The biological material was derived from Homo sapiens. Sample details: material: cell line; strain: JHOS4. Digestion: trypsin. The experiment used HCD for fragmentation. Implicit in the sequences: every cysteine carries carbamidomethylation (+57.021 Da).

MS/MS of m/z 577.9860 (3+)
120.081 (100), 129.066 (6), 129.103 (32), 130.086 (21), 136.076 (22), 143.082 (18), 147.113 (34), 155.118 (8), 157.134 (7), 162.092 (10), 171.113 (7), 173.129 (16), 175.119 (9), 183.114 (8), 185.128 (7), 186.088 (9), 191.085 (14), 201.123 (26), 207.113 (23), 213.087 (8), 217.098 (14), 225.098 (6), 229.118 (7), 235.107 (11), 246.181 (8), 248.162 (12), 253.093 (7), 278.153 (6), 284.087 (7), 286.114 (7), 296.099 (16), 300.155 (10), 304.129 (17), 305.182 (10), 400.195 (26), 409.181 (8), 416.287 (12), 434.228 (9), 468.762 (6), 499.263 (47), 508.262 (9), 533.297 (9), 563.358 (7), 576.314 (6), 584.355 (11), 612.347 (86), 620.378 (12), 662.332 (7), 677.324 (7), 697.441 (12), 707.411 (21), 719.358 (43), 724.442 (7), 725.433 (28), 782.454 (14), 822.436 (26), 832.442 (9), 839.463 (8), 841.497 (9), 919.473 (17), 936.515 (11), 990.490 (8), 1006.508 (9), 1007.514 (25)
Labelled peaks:
imm(F) 120.081
y1-H2O 129.103
y1-NH3 130.086
y1 147.113
int LG 171.113
int GQ 186.088
y2 246.181
b3 400.195
y4 416.287
b4 499.263
y5 563.358
a5 584.355
b5 612.347
y6 620.378
a6 697.441
y7 707.411
b6 725.433
b7 782.454
y8 822.436
y10-NH3 990.490
y10 1007.514
Match: RQDVLLGQDSGFGLVK
Confidence: firm
Other candidates: none
Formula: C76H126N22O24
Calculated mass: 1730.9315 Da
Explained intensity: 53%
From protein: Protein Shroom3 (SHROOM3, Q8TF72)
Location: 1250-1265
Organism: Homo sapiens